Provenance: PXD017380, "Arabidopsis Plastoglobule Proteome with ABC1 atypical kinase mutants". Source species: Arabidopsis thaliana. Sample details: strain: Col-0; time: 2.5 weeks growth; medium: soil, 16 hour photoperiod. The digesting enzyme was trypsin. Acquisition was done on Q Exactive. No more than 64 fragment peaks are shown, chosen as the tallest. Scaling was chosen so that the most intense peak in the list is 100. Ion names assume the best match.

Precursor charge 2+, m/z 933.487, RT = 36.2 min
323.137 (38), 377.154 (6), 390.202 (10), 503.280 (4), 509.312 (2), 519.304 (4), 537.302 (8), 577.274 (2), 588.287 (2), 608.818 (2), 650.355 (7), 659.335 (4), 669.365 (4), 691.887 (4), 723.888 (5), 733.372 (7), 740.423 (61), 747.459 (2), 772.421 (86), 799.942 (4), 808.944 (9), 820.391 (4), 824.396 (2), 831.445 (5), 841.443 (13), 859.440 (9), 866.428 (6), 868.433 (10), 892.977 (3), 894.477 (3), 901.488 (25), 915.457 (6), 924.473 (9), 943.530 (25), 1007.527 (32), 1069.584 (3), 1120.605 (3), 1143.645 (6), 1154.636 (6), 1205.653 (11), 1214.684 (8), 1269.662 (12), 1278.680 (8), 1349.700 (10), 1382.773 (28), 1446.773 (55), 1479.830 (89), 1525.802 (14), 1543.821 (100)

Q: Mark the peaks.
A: 1543.821 [y15] | 1479.830 [y15-64] | 772.421 [y15^2+] | 1446.773 [y14] | 1007.527 [y9] | 1382.773 [y14-64] | 943.530 [y9-64] | 901.488 [p-64^2+] | 1525.802 [y15-18] | 841.443 [b9-18] | 390.202 [y4] | 1349.700 [y13] | 924.473 [p-18^2+] | 859.440 [b9] | 1278.680 [y12] | 537.302 [int PPAASL] | 1214.684 [y12-64] | 650.355 [y6] | 1143.645 [y11-64] | 723.888 [y14^2+] | 831.445 [a9] | 691.887 [y14-64^2+] | 659.335 [b7] | 503.280 [y5] | 1069.584 [b11] | 1120.605 [y10] | 588.287 [b6] | 608.818 [b12^2+]

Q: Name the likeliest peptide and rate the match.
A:
1. ANHPPAASLPLM[Oxidation]FIDGAK | high